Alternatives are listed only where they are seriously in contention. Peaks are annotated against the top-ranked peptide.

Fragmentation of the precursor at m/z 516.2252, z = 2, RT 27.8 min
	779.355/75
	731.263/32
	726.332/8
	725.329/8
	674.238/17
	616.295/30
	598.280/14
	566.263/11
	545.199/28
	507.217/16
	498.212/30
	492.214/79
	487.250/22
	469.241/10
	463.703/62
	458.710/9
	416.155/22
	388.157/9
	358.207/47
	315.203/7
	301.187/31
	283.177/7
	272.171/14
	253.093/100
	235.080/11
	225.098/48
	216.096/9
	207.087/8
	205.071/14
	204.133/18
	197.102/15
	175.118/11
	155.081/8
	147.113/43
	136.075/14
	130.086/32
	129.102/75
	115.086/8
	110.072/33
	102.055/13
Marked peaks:
ion	m/z
E immonium	102.055
H immonium	110.072
y1-H2O	129.102
y1-NH3	130.086
Y immonium	136.075
y1	147.113
internal GP	155.081
y2	204.133
a2	225.098
b2-H2O	235.080
b2	253.093
y3-H2O	283.177
y3	301.187
y4	358.207
a3	388.157
b3	416.155
y8 2+	458.710
y5-H2O	469.241
y5	487.250
parent-H2O 2+	507.217
b4	545.199
y6-H2O	598.280
y6	616.295
b5	674.238
b6	731.263
y7	779.355
Best candidate: [Formyl]-SHYEEGPGK
Chance of being right: 85%
Mods: formylation on the N-terminus | Molecular formula: C44H62N12O17 | Theoretical neutral mass: 1030.4356 Da | Precursor mass error: +0.2 ppm | Intensity explained: 73% | Cleavages seen: 8 of 8 | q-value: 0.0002 | Precursor neutral mass: 1030.436 Da | Order taken from the database: none

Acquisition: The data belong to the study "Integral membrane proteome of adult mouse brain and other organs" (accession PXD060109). Sample from Mus musculus. Sample details: genotype: wild type; material: skeletal muscle; extract: integral membrane fraction (carbonate-extracted); time: adult. Proteolytic enzyme: trypsin.